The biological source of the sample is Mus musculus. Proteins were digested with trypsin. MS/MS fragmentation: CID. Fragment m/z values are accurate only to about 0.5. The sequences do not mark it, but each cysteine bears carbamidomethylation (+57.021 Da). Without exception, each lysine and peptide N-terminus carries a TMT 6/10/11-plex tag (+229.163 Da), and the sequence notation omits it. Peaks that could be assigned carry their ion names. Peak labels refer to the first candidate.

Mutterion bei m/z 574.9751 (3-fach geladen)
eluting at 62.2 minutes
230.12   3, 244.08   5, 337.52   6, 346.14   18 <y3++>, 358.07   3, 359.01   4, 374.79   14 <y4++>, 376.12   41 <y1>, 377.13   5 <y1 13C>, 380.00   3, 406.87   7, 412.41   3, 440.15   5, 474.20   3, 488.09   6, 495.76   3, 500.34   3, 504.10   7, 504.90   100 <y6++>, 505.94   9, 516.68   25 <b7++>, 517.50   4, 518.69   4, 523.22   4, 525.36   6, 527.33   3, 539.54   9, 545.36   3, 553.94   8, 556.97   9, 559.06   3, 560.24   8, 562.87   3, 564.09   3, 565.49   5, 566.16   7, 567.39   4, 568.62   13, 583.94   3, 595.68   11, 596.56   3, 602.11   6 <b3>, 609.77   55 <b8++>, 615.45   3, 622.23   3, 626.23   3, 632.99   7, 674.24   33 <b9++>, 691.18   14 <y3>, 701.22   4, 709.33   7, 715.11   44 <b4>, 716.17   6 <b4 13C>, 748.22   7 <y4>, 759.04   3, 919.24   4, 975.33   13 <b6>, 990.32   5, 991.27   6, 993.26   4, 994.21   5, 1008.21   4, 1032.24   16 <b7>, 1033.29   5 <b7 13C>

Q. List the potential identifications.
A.
  ENELPYGWEK (confidence 99%)